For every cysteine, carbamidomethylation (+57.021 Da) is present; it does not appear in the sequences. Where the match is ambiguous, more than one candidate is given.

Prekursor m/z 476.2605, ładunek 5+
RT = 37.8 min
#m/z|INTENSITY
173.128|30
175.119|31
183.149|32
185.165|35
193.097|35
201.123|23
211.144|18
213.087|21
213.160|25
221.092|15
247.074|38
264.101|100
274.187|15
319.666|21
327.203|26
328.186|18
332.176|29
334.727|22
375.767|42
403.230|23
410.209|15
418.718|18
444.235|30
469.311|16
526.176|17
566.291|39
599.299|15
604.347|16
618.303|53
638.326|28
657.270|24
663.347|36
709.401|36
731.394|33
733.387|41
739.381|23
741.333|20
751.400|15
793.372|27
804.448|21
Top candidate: LKQVIPLTEEEKTEHGVAAER (90%)
Mass error: +0.5 ppm
Share of listed intensity explained: 10%
Cleavages seen: 5 of 20
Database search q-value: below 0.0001
Organism: Mus musculus
Interpreted peaks:
175.119: y1 +R
739.381: y7
793.372: y14++
599.299: y16+++ +PL
469.311: b4

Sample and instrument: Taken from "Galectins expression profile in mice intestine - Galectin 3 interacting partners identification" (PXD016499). This one is from Mus musculus. The digestion used trypsin. Fragmentation | HCD.